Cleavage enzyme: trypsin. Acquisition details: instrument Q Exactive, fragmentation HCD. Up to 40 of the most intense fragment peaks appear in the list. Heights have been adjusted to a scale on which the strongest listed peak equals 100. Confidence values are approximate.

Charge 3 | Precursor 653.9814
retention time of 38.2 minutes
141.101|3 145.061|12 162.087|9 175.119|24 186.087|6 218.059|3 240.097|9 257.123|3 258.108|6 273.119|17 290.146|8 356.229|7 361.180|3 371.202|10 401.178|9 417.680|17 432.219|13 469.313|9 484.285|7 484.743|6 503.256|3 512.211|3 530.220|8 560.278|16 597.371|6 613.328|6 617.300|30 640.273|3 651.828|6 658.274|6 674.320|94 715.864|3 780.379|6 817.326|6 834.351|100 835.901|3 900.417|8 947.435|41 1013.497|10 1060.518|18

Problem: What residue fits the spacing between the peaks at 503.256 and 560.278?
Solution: It works out to 57.022, which fits glycine (G) (residue mass 57.021).

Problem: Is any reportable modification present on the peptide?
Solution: Yes, it bears a diglycine remnant of ubiquitin on K8 and carbamidomethylation on C11.

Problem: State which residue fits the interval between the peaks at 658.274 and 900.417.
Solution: With a residue mass of 242.138, lysine (K) with a diglycine remnant of ubiquitin matches the gap of 242.143.

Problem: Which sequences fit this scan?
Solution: {"SGQQEGAK[+114.0429]LLC[+57.0215]GGGAAADR": "99%"}

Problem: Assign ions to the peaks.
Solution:
834.351 y9
674.320 y8
947.435 y10
617.300 y7
175.119 y1
1060.518 y11
417.680 y9^2
273.119 b3
560.278 y6
432.219 y4
145.061 b2
1013.497 b9
371.202 GAK[+114.0429] internal
240.097 QE-H2O internal
401.178 b4
469.313 K[+114.0429]LL internal
900.417 b8
530.220 b5
290.146 y2
484.285 GAK[+114.0429]L internal
356.229 K[+114.0429]L internal
780.379 y15^2
651.828 y12^2
186.087 GQ internal
658.274 b7
817.326 y9-NH3
258.108 QE internal
835.901 b17^2
715.864 y14^2
503.256 y5
361.180 y3
257.123 QQ internal
218.059 C[+57.0215]G internal
640.273 b7-H2O
512.211 b5-H2O

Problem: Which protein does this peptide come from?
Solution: Aldehyde dehydrogenase, mitochondrial (Aldh2, P47738), residues 378 to 396.